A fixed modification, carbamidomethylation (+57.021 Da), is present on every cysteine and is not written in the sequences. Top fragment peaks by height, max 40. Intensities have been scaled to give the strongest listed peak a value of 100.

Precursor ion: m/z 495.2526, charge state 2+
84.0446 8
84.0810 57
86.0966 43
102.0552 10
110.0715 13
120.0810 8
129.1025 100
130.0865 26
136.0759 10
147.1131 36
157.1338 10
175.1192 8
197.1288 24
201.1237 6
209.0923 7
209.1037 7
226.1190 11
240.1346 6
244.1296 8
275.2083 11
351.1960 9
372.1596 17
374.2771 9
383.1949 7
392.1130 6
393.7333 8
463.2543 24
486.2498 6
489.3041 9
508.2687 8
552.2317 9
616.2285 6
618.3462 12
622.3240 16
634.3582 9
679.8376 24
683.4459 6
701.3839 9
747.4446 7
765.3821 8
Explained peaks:
84.0446  a_1
84.0810  immonium K-NH3
86.0966  immonium L/I
102.0552  immonium E
129.1025  y_1-H2O
130.0865  y_1-NH3
147.1131  y_1
197.1288  a_2
275.2083  y_2
351.1960  y_6-CH4SO 2+
372.1596  b_3
374.2771  y_3
383.1949  y_6 2+
392.1130  M[Oxidation]ED internal
463.2543  precursor-CH4SO 2+
486.2498  precursor-H2O 2+
489.3041  y_4
552.2317  b_5-CH4SO
616.2285  b_5
618.3462  y_5
701.3839  y_6-CH4SO
765.3821  y_6
Best match: [Gln->pyro-Glu]-QIM[Oxidation]EDVKK, almost certain
PTMs: cyclisation to pyroglutamate on the N-terminus and oxidation on M3 | Molecular formula: C42H72N10O15S | Calculated monoisotopic mass: 988.4899 Da | Precursor error: +0.7 ppm | Bonds covered: 6 of 7 | Neutral mass: 988.491 Da | Stretches of unproven order: Q1-I2

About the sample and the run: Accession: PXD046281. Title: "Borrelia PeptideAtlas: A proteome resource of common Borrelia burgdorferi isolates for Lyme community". Derived from Borreliella burgdorferi. Conditions of this sample: run type: fraction series; strain: B31-5A4; extract: total proteome, high pH reversed-phase fractionation; fraction: fraction 7.